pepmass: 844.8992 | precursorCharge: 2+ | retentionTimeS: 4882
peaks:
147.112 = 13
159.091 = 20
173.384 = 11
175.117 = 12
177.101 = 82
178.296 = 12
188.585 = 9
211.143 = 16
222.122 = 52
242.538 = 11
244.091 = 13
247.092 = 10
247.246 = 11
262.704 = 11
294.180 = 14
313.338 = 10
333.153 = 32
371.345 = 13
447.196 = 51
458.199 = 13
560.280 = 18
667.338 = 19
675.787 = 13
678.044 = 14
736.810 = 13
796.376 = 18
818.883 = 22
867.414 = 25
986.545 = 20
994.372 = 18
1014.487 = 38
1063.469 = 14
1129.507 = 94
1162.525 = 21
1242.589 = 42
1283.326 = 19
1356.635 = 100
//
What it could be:
1. (+57.02)-FQNIDFAEEVYTR [0.75]
Marked peaks: 175.12 (y1), 177.10 (a1), 333.15 (b2), 447.20 (b3), 560.28 (b4), 667.34 (y5), 796.38 (y6), 867.41 (y7), 1014.49 (y8), 1129.51 (y9), 1242.59 (y10), 1356.64 (y11)

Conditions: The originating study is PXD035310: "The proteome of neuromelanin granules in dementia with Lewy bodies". Sample organism: Homo sapiens. Digestion protease: trypsin. Fragmentation by HCD; spectra measured on Orbitrap Fusion Lumos.